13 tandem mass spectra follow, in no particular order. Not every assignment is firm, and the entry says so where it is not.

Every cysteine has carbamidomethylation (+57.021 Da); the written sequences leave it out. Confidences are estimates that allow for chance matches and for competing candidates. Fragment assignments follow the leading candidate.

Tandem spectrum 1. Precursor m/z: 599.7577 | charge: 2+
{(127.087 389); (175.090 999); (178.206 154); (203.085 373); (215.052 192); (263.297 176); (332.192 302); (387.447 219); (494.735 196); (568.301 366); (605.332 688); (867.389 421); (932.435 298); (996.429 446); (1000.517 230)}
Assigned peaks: {"175.090": "a2", "203.085": "b2", "332.192": "y4", "605.332": "y7", "867.389": "y9", "932.435": "y10-CH4SO", "996.429": "y10"}
Call: AMEDM(ox)TATAGGK
Probability correct: 0.90

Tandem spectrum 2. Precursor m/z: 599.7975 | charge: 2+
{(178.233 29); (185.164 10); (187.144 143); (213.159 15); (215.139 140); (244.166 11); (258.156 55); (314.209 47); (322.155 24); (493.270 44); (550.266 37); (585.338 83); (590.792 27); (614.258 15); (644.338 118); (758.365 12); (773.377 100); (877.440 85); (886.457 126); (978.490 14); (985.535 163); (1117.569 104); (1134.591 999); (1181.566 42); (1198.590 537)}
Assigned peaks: {"258.156": "y2-CH4SO", "322.155": "y2", "550.266": "y4-CH4SO", "585.338": "b5", "590.792": "parent-H2O^2", "614.258": "y4", "877.440": "b7", "978.490": "y8-CH4SO", "1198.590": "parent"}
Call: RLLSDYEM(ox)R
Probability correct: 0.90

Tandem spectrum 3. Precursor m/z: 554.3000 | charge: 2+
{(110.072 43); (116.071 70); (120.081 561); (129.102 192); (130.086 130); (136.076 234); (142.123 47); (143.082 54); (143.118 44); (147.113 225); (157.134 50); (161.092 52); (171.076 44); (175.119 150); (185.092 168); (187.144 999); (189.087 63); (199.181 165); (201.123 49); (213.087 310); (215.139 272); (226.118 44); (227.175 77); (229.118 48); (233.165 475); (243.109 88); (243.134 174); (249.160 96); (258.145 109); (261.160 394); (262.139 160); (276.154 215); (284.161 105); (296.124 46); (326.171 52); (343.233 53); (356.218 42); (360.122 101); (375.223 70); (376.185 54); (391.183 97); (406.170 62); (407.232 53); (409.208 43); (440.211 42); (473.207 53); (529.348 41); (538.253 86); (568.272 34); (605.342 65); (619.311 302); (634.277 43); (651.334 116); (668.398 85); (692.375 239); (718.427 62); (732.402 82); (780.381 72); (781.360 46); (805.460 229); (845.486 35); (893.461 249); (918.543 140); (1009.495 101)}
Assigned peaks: {"120.081": "immonium F", "129.102": "y1-H2O", "130.086": "y1-NH3", "147.113": "y1", "187.144": "a2", "215.139": "b2", "258.145": "y2-H2O", "276.154": "y2", "326.171": "y5^2", "356.218": "int ILE", "376.185": "int IFD", "391.183": "y3", "538.253": "y4", "651.334": "y5", "780.381": "y6", "893.461": "y7"}
Call: TILEIFDEK
Probability correct: 0.99

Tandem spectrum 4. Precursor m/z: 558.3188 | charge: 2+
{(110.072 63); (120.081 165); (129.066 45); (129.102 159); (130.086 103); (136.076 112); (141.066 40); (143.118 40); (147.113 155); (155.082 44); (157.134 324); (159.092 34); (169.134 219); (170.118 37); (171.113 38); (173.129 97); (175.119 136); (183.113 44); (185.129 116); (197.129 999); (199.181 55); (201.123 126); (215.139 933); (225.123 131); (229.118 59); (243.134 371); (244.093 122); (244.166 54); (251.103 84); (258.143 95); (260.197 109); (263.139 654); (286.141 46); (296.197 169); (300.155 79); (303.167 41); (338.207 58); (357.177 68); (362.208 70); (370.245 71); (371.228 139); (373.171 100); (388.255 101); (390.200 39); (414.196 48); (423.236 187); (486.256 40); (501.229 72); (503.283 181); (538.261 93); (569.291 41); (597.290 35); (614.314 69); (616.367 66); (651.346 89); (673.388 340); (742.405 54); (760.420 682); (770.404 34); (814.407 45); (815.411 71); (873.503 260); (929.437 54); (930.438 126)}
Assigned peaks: {"129.102": "y1-H2O", "130.086": "y1-NH3", "147.113": "y1", "215.139": "a2", "225.123": "b2-H2O", "243.134": "b2", "258.143": "int LSG", "260.197": "y2", "286.141": "int GLD", "338.207": "b3-H2O", "357.177": "int LDQ", "370.245": "y3-H2O", "371.228": "y3-NH3", "373.171": "int SGLD", "388.255": "y3", "414.196": "int GLDQ", "486.256": "y4-NH3", "503.283": "y4", "616.367": "y5", "673.388": "y6", "742.405": "y7-H2O", "760.420": "y7", "873.503": "y8"}
Call: ELLSGLDQLK
Probability correct: 0.99

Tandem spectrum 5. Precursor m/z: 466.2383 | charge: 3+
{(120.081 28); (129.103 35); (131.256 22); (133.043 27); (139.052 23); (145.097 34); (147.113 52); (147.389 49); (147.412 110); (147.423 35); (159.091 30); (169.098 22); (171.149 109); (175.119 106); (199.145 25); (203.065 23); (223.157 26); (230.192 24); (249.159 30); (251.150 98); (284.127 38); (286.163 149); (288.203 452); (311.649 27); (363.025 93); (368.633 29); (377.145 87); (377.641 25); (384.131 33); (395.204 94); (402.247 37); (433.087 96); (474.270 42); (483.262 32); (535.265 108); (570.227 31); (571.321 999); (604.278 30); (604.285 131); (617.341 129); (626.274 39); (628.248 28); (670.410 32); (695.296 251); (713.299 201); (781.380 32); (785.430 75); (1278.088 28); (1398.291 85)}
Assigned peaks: {"133.043": "immonium C(cam)", "169.098": "int PA", "175.119": "y1", "223.157": "a2", "251.150": "b2", "286.163": "y5^2", "288.203": "y2", "395.204": "b4", "474.270": "y4", "571.321": "y5", "626.274": "b6", "695.296": "b7-H2O", "713.299": "b7"}
Call: HLSGACSLPADLR
Probability correct: 0.99

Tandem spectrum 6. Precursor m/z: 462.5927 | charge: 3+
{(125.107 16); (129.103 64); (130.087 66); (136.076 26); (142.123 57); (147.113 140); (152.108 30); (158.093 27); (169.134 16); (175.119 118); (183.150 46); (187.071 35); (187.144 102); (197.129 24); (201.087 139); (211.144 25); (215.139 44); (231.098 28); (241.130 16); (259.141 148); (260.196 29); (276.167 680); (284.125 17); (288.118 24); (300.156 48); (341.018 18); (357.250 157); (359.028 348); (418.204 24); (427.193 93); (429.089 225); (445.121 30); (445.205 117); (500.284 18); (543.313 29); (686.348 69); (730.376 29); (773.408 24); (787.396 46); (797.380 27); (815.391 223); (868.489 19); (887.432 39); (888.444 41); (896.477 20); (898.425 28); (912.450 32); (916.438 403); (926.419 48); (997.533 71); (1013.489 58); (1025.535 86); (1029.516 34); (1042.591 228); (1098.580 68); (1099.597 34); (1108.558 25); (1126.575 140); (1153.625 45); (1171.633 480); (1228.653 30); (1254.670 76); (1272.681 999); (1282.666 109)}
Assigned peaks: {"129.103": "y1-H2O", "130.087": "y1-NH3", "147.113": "y1", "183.150": "int PI-CO", "187.071": "int EG", "187.144": "a2", "197.129": "b2-H2O", "211.144": "int PI", "215.139": "b2", "231.098": "int TE", "260.196": "y2", "284.125": "int GEP", "288.118": "int TEG", "357.250": "y3", "500.284": "int TELR", "543.313": "y5", "773.408": "y7", "1029.516": "b9", "1042.591": "y9", "1098.580": "a10", "1108.558": "b10-H2O", "1126.575": "b10", "1153.625": "y10-H2O", "1171.633": "y10", "1254.670": "y11-H2O", "1272.681": "y11"}
Call: LTELRTEGEPIK
Probability correct: 0.99

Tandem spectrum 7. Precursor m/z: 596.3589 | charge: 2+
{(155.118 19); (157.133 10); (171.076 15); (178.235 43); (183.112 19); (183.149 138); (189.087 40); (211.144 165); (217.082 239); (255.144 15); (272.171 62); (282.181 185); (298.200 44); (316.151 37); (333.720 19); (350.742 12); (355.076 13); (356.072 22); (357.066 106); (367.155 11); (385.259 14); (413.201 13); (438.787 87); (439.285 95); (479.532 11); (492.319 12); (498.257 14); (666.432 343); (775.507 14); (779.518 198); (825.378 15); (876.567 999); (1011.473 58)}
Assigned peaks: {"183.149": "int PL-CO", "189.087": "a2", "211.144": "int PL", "217.082": "b2", "255.144": "y2-NH3", "272.171": "y2", "282.181": "int PLA", "298.200": "y5^2", "316.151": "b3", "333.720": "y6^2", "385.259": "y3", "413.201": "b4", "438.787": "y8^2", "439.285": "y8^2 iso1", "492.319": "int PLAPL", "666.432": "y6", "779.518": "y7", "876.567": "y8"}
Call: TDVPLAPLIPR
Probability correct: 0.99

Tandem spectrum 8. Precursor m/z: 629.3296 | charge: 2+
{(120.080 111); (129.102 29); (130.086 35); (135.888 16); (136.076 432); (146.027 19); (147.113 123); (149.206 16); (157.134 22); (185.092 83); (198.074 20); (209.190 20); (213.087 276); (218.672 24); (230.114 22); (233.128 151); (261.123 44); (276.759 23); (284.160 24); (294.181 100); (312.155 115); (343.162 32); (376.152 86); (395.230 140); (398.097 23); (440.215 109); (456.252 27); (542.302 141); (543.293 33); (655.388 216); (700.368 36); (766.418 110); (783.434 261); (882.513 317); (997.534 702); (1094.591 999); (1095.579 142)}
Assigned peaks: {"120.080": "immonium F", "129.102": "y1-H2O", "130.086": "y1-NH3", "136.076": "immonium Y", "147.113": "y1", "185.092": "int PD-CO", "213.087": "int PD", "233.128": "a2", "261.123": "b2", "294.181": "y2", "312.155": "int PDV", "343.162": "int DVQ", "376.152": "b3", "395.230": "y3", "440.215": "int PDVQ", "542.302": "y4", "655.388": "y5", "700.368": "int PDVQLF", "766.418": "y6-NH3", "783.434": "y6", "882.513": "y7", "997.534": "y8", "1094.591": "y9"}
Call: YPDVQLFTFK
Probability correct: 0.99

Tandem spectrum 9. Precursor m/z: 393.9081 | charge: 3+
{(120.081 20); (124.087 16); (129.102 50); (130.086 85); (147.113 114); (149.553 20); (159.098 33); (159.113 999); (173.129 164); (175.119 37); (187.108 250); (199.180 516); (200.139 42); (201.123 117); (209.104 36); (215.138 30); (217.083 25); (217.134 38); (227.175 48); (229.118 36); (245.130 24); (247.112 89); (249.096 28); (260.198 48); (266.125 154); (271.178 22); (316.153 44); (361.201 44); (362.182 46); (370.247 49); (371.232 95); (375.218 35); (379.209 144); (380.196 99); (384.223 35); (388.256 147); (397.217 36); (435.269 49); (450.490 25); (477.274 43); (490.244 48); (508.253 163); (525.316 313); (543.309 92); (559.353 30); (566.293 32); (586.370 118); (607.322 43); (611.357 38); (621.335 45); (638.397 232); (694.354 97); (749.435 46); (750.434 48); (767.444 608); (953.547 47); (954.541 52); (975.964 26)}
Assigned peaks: {"129.102": "y1-H2O", "130.086": "y1-NH3", "147.113": "y1", "159.113": "int SV-CO", "173.129": "int IS-CO", "187.108": "int SV", "199.180": "a2", "201.123": "int IS", "227.175": "b2", "229.118": "int VE", "260.198": "y2", "266.125": "int HQ", "316.153": "int SVE", "362.182": "int ELH-H2O", "370.247": "y3-H2O", "371.232": "y3-NH3", "375.218": "y6-H2O^2", "379.209": "int LHQ", "380.196": "int ELH", "384.223": "y6^2", "388.256": "y3", "477.274": "y8^2", "508.253": "int ELHQ", "525.316": "y4", "638.397": "y5", "749.435": "y6-H2O", "767.444": "y6", "953.547": "y8"}
Call: LISVELHQIK
Probability correct: 0.99

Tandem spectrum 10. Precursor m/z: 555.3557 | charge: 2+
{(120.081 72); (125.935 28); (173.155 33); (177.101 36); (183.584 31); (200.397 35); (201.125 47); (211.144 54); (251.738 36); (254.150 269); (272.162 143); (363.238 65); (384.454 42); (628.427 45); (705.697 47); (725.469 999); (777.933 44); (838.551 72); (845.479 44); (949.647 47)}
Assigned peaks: {"201.125": "int SI", "211.144": "int IP", "254.150": "b3-H2O", "272.162": "b3", "363.238": "y7^2", "725.469": "y7", "838.551": "y8"}
Call: ASIIPLVAGLR
Probability correct: 0.60
Other candidates: another sequence or form [0.40]

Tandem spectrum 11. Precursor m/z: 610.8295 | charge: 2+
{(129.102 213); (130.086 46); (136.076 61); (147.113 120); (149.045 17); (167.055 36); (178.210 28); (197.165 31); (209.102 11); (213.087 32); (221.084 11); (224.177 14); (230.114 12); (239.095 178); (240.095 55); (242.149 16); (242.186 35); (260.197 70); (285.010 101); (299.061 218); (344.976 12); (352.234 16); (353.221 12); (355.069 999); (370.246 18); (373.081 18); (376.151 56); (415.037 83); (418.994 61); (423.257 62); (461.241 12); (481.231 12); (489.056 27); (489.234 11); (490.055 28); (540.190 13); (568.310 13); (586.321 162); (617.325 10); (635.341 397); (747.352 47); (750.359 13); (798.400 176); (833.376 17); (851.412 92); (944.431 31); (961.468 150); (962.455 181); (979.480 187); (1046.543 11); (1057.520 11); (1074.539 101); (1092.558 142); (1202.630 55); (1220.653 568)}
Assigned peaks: {"129.102": "y1-H2O", "130.086": "y1-NH3", "136.076": "immonium Y", "147.113": "y1", "213.087": "int DP", "224.177": "b2-H2O", "230.114": "int QT", "242.149": "int LQ", "242.186": "b2", "260.197": "y2", "352.234": "b3-H2O", "353.221": "b3-NH3", "370.246": "b3", "376.151": "int PDY", "423.257": "y3", "481.231": "b8^2", "489.234": "int PDYL", "568.310": "b5-H2O", "586.321": "b5", "617.325": "y5-H2O", "635.341": "y5", "750.359": "y6", "798.400": "b7", "851.412": "y7", "944.431": "b8-NH3", "961.468": "b8", "962.455": "y8-NH3", "979.480": "y8", "1057.520": "b9-NH3", "1074.539": "b9", "1092.558": "y9", "1220.653": "parent"}
Call: KLQTDPDYLK
Probability correct: 0.99

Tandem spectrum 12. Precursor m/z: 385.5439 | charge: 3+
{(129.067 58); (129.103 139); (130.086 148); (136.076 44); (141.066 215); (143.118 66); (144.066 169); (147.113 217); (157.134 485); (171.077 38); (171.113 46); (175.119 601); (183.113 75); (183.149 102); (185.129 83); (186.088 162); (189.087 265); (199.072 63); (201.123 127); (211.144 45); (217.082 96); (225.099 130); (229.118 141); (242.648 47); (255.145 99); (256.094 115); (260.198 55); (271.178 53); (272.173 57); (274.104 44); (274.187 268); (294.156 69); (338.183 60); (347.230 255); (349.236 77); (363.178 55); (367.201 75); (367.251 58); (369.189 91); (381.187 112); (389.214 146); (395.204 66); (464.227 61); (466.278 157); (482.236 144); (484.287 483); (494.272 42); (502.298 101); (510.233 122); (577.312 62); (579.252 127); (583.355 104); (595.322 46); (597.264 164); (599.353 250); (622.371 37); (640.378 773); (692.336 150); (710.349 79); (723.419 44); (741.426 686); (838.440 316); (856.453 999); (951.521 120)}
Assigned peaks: {"129.067": "int GA", "129.103": "y1-H2O", "130.086": "y1-NH3", "147.113": "y1", "157.134": "int AI-CO", "183.113": "int SI-H2O", "185.129": "int AI", "186.088": "b3", "189.087": "int DT-CO", "199.072": "int DT-H2O", "201.123": "int SI", "217.082": "int DT", "225.099": "int HS", "229.118": "int ID", "242.648": "y4^2", "256.094": "int DTG-H2O", "260.198": "y2", "274.104": "int DTG", "294.156": "int GVH", "338.183": "int HSI", "347.230": "y3", "381.187": "int GVHS", "395.204": "int TGVH", "466.278": "y4-H2O", "484.287": "y4", "583.355": "y5", "622.371": "y6-H2O", "640.378": "y6", "723.419": "y7-H2O", "741.426": "y7", "838.440": "y8-H2O", "856.453": "y8", "951.521": "y9-H2O"}
Call: GGAIDTGVHSIK
Probability correct: 0.99

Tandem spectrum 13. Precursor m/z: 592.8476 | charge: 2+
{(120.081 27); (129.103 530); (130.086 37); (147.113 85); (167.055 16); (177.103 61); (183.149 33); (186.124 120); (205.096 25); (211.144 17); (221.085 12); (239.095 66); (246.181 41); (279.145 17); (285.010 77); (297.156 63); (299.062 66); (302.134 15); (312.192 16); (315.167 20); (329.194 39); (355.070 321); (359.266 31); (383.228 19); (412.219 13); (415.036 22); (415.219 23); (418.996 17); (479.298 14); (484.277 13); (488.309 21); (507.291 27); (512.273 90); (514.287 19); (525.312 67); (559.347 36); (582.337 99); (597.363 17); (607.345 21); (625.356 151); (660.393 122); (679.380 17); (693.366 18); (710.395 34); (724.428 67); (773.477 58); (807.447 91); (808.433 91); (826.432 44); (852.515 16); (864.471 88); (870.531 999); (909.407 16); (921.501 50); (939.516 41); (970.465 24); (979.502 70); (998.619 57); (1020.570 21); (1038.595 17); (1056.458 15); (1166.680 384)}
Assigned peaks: {"129.103": "y1-H2O", "130.086": "y1-NH3", "147.113": "y1", "183.149": "int PI-CO", "186.124": "int GK", "211.144": "int PI", "246.181": "y2", "297.156": "b3-H2O", "302.134": "int TAE", "312.192": "int PIT", "315.167": "b3", "359.266": "y3", "383.228": "int PITA", "412.219": "b4", "415.219": "int ITAE", "488.309": "y4", "507.291": "b5-H2O", "512.273": "int PITAE", "559.347": "y5", "625.356": "int PITAEL", "660.393": "y6", "679.380": "b7-H2O", "773.477": "y7", "826.432": "b8", "852.515": "y8-H2O", "870.531": "y8", "921.501": "b9-H2O", "939.516": "b9", "998.619": "y9", "1020.570": "b10-H2O"}
Call: EGKPITAELVK
Probability correct: 0.99

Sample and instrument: The study's record names Spodoptera frugiperda and Trichoplusia ni. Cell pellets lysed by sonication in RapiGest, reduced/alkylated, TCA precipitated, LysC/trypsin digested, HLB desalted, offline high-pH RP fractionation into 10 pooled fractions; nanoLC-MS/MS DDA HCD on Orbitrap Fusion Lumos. The digest was prepared with trypsin. The software merged each recognised isotope cluster into one peak at charge 1.